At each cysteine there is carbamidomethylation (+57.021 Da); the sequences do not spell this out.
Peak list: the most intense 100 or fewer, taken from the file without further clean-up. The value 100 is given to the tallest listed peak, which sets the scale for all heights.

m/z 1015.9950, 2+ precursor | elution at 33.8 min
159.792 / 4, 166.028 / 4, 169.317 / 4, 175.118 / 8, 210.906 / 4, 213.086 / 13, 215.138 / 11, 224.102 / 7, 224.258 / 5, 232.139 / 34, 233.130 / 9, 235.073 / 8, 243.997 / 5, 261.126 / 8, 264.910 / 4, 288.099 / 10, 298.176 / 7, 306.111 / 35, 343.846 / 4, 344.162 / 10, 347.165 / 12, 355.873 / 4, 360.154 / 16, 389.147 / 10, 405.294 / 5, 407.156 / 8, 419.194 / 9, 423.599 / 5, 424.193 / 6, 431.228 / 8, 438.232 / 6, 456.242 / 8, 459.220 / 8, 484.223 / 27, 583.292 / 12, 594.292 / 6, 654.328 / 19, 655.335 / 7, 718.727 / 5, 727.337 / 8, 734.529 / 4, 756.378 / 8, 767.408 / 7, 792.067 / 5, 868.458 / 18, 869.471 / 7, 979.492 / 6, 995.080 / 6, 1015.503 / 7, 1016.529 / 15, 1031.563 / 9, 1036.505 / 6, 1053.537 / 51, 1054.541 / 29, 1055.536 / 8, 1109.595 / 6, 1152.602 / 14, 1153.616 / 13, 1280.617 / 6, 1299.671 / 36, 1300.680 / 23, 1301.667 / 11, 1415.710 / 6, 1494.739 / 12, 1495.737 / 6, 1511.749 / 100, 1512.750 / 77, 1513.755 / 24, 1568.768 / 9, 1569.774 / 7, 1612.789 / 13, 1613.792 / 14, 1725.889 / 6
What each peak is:
  175.118 y1
  213.086 PD internal
  215.138 IT internal
  232.139 y2
  233.130 M[Oxidation]I-28 internal
  235.073 SM[Oxidation] internal
  261.126 M[Oxidation]I internal
  288.099 b3-18
  306.111 b3
  347.165 y3
  360.154 PDF internal
  419.194 b4
  456.242 b5-64
  459.220 PDFV internal
  484.223 y4
  583.292 y5
  654.328 y6
  655.335 y6 13C
  756.378 y14^2
  767.408 y7
  868.458 y8
  979.492 y9-17
  1036.505 y10-17
  1053.537 y10
  1054.541 y10 13C
  1055.536 y10 13C2
  1152.602 y11
  1153.616 y11 13C
  1299.671 y12
  1300.680 y12 13C
  1511.749 y14
  1512.750 y14 13C
  1513.755 y14 13C2
  1612.789 y15
  1613.792 y15 13C
  1725.889 y16
Sequences that fit:
- ASM[Oxidation]ITPDFVGQTIAVHN[Deamidated]GR (99%)
Monoisotopic mass: 2029.9891 Da
Bond coverage: 14 of 18
From protein: Small ribosomal subunit protein uS19 (rpsS, A5FMZ6)
Taxon: Flavobacterium johnsoniae
Precursor neutral mass: 2029.975 Da
Order not shown by the fragments: A1-M3, P6-D7, G10-Q11

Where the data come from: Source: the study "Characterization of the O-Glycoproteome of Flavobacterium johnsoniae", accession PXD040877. Derived from Flavobacterium johnsoniae UW101. The sample: strain: UW101; material: soluble fraction; extract: SDS-PAGE gel bands, trypsin digest. The proteins underwent trypsin digestion. Analysis was carried out on Orbitrap Fusion Lumos.